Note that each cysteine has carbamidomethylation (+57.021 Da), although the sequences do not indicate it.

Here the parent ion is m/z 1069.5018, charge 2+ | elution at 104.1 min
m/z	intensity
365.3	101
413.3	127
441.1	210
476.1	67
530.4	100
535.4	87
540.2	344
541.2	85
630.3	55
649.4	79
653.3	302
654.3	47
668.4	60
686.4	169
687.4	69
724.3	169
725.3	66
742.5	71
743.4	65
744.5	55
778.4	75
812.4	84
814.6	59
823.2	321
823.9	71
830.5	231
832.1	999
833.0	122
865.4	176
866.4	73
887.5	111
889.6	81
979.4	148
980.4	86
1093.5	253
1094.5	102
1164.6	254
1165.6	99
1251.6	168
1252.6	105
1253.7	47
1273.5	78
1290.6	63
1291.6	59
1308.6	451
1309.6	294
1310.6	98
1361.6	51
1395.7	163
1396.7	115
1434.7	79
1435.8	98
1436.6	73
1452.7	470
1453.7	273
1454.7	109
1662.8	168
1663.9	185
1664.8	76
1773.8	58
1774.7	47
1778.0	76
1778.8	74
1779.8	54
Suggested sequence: TVCDPLGSGSANNSENGLFAK
Probability correct: 99%
Also possible: none
PTMs: only the fixed ones | Molecular formula: C88H140N26O34S | Calculated monoisotopic mass: 2136.9746 Da | Error: +6.8 ppm | Cleavages seen: 14 of 20 | Protein match: PA14 domain-containing protein (B9G79_03450, A0A1Z3N5E0) | Species: Bdellovibrio bacteriovorus | Observed mass: 2136.989 Da | Residues whose order the peaks leave open: T1-C3, P5-L6, G17-L18, F19-K21
Identified fragments:
  832.1 y17^2
  1452.7 y15
  1308.6 y13
  823.2 y17-H2O^2
  1309.6 y13 iso1
  1453.7 y15 iso1
  1164.6 y11
  1093.5 y10
  830.5 b8
  1663.9 y17 iso1
  865.4 y8
  686.4 b6
  1662.8 y17
  1251.6 y12
  1395.7 y14
  979.4 y9
  1396.7 y14 iso1
  887.5 b9
  1252.6 y12 iso1
  1094.5 y10 iso1
  365.3 y3
  1165.6 y11 iso1
  535.4 y5
  980.4 y9 iso1
  812.4 b8-H2O
  889.6 y18^2
  649.4 y6
  1434.7 y15-H2O
  1273.5 b13
  778.4 y7
  866.4 y8 iso1
  687.4 b6 iso1
  476.1 b4
  1290.6 y13-H2O
  668.4 b6-H2O
  1773.8 b18
  1774.7 b18 iso1

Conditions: The sample was digested using trypsin. Fragmentation: CID. Low-resolution MS/MS; allow 0.5 m/z on fragment masses.